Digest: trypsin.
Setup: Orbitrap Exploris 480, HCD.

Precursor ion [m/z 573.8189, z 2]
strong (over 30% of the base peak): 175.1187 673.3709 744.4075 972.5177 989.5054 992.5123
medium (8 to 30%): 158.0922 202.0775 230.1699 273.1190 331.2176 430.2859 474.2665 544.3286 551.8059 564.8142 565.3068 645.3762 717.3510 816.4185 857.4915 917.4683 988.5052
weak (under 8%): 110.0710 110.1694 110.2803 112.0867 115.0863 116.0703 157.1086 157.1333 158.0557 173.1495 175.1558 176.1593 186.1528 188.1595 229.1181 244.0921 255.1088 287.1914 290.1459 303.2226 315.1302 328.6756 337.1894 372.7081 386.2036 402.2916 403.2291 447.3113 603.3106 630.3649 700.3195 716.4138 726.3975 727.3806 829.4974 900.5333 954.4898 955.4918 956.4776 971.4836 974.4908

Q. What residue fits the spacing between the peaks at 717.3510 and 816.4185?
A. The two peaks differ by 99.0675; this matches valine (V), residue mass 99.0684.

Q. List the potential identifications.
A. [TMT6plex]-TVNEAIDR - firm

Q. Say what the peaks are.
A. 112.0867 imm. R-NH3; 157.1086 y1-H2O; 158.0922 y1-NH3; 175.1187 y1; 229.1181 int ID; 230.1699 cleaved tag; 244.0921 int NE; 273.1190 y2-NH3; 290.1459 y2; 303.2226 a1; 315.1302 int NEA; 331.2176 b1; 386.2036 y3-NH3; 402.2916 a2; 403.2291 y3; 430.2859 b2; 474.2665 y4; 544.3286 b3; 564.8142 precursor-H2O^2+; 565.3068 precursor-NH3^2+; 603.3106 y5; 645.3762 a4; 673.3709 b4; 700.3195 y6-NH3; 716.4138 a5; 717.3510 y6; 726.3975 b5-H2O; 727.3806 b5-NH3; 744.4075 b5; 816.4185 y7; 829.4974 a6; 857.4915 b6; 955.4918 b7-NH3; 972.5177 b7